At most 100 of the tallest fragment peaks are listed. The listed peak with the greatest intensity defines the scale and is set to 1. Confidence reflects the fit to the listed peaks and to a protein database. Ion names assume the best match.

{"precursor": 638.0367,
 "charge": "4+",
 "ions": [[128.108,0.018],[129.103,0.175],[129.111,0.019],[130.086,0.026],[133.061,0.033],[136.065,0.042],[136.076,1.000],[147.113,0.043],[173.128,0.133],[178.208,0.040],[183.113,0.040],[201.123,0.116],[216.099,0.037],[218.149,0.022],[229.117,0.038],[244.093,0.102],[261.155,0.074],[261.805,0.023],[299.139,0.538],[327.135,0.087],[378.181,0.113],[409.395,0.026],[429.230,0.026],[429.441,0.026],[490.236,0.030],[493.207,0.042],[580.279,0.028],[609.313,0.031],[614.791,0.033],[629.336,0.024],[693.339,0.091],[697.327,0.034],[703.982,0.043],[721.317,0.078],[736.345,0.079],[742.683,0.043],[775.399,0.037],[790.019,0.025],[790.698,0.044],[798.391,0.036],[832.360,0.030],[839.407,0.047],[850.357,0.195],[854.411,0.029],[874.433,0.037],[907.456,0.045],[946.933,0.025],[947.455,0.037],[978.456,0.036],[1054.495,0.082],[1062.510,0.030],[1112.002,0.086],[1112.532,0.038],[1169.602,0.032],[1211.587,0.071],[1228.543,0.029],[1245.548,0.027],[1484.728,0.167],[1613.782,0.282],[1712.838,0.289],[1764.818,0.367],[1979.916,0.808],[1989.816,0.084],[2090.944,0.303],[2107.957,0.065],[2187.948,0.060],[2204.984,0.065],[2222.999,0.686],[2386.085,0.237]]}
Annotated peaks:
147.113 → y1 +K
218.149 → y2 +A
378.181 → y3 +C[Carbamidomethyl]
493.207 → y4 +D
721.317 → y6 +DI
850.357 → y7 +E
978.456 → y8 +K
1228.543 → y10 +SY
614.791 → y10(2+)
854.411 → y14(2+)
1764.818 → y15 +G
946.933 → y16(2+) +Q
1979.916 → y17 +S
2107.957 → y18 +Q
1054.495 → y18(2+)
2222.999 → y19 +D
1112.002 → y19(2+)
2386.085 → y20 +Y
327.135 → b2 +YY
129.103 → y1-H2O
130.086 → y1-NH3
201.123 → y2-NH3
832.360 → y7-H2O
2090.944 → y18-NH3
2204.984 → y19-H2O
299.139 → a2
216.099 → int QS
229.117 → int DI
244.093 → int DQ
136.076 → Imm-Y
Best match: YYDQSQGPRPESYKEDIDC[Carbamidomethyl]AK
Estimated confidence: high
PTMs: carbamidomethylation on C19
Formula: C109H161N29O40S
Calculated mass: 2548.1176 Da
Precursor mass error: +0.0 ppm
Backbone bonds with an ion: 15 of 20
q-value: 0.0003
From protein: Trehalase (LOC113495826, A0A7E5VQM6)
Location: 277-297
Species: Trichoplusia ni
Precursor neutral mass: 2548.118 Da

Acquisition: Organisms in this study: Spodoptera frugiperda and Trichoplusia ni. The sample: strain: High Five; material: cells; extract: tryptic peptides, high pH reversed-phase prefractionated; method: MaxQuant Andromeda peak list, HCD FTMS. The proteins had been digested by trypsin. The peak lists were processed by MaxQuant, which moves fragments of known charge to their 1+ m/z.